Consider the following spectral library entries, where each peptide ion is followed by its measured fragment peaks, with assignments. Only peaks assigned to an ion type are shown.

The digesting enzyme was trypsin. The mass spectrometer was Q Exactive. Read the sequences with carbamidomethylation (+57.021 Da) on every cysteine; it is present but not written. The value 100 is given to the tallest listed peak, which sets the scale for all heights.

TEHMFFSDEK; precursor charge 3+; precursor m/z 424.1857
[104.053, 77] [imm. M];
[110.072, 34] [imm. H];
[120.081, 100] [imm. F];
[129.102, 30] [y(1)-H2O];
[130.087, 10] [y(1)-NH3];
[147.113, 13] [y(1)];
[203.102, 12] [a(2)];
[258.145, 21] [y(2)-H2O];
[276.157, 11] [y(2)];
[350.146, 13] [b(3)-H2O];
[368.156, 23] [b(3)];
[478.215, 8] [y(4)];
[499.199, 4] [b(4)]
How sure: 98%

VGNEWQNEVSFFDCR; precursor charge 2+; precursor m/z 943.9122
[102.056, 3] [imm. E];
[120.081, 3] [imm. F];
[129.103, 3] [a(2)];
[158.093, 2] [y(1)-NH3];
[172.072, 5] [internal-GN];
[175.119, 8] [y(1)];
[216.097, 3] [internal-NE-CO];
[226.083, 2] [internal-NE-H2O];
[244.094, 13] [internal-NE];
[271.140, 9] [b(3)];
[301.116, 14] [internal-GNE];
[315.144, 8] [internal-WQ];
[318.124, 4] [y(2)-NH3];
[335.150, 100] [y(2)];
[372.190, 2] [a(4)];
[383.153, 2] [b(4)-NH3];
[400.183, 10] [b(4)];
[450.176, 7] [y(3)];
[580.219, 4] [y(4)-NH3];
[586.261, 5] [b(5)];
[597.247, 5] [y(4)];
[744.312, 17] [y(5)];
[831.346, 40] [y(6)];
[930.409, 21] [y(7)];
[1059.453, 12] [y(8)];
[1173.509, 28] [y(9)];
[1284.535, 7] [y(10)-NH3];
[1301.544, 15] [y(10)];
[1487.621, 5] [y(11)]
How sure: 99%